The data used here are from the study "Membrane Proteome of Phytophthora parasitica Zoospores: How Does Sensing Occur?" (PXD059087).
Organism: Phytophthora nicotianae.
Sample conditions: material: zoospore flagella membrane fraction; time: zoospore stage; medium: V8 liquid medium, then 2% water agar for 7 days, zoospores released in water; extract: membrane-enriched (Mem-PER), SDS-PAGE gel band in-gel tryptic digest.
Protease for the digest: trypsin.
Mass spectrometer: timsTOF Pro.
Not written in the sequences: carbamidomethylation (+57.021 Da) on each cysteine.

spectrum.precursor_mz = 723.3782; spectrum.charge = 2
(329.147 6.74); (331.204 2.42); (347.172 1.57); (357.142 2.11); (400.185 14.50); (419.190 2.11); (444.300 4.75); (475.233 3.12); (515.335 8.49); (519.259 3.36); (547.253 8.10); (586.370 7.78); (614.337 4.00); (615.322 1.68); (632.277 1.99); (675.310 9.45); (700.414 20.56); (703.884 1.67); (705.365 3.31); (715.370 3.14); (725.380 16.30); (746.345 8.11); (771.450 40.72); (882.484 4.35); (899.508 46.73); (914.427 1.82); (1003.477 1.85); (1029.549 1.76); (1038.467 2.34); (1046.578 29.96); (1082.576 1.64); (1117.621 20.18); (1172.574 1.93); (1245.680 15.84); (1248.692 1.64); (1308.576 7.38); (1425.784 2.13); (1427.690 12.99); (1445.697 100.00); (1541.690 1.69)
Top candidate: AEQAFQANAAAVVR
Confidence: confident
Runners-up: nothing close
Formula: C62H100N20O20 | Calculated monoisotopic mass: 1444.7423 Da | Mass error: -0.3 ppm | Bonds covered: 10 of 13 | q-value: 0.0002 | Observed mass: 1444.742 Da | Peptide ends: one end was not made by the enzyme | Order not fixed by the main ion series: A1-E2, A11-V12, V13-R14
Peak labels:
(329.147 6.74) <b3>; (331.204 2.42) <?>; (347.172 1.57) <internal-QAF>; (357.142 2.11) <?>; (400.185 14.50) <b4>; (419.190 2.11) <?>; (444.300 4.75) <y4>; (475.233 3.12) <internal-QAFQ>; (515.335 8.49) <y5>; (519.259 3.36) <a5>; (547.253 8.10) <b5>; (586.370 7.78) <y6>; (614.337 4.00) <?>; (615.322 1.68) <?>; (632.277 1.99) <?>; (675.310 9.45) <b6>; (700.414 20.56) <y7>; (703.884 1.67) <?>; (705.365 3.31) <?>; (715.370 3.14) <?>; (725.380 16.30) <?>; (746.345 8.11) <b7>; (771.450 40.72) <y8>; (882.484 4.35) <y9-NH3>; (899.508 46.73) <y9>; (914.427 1.82) <?>; (1003.477 1.85) <?>; (1029.549 1.76) <y10-NH3>; (1038.467 2.34) <?>; (1046.578 29.96) <y10>; (1082.576 1.64) <?>; (1117.621 20.18) <y11>; (1172.574 1.93) <b12>; (1245.680 15.84) <y12>; (1248.692 1.64) <?>; (1308.576 7.38) <?>; (1425.784 2.13) <?>; (1427.690 12.99) <?>; (1445.697 100.00) <?>; (1541.690 1.69) <?>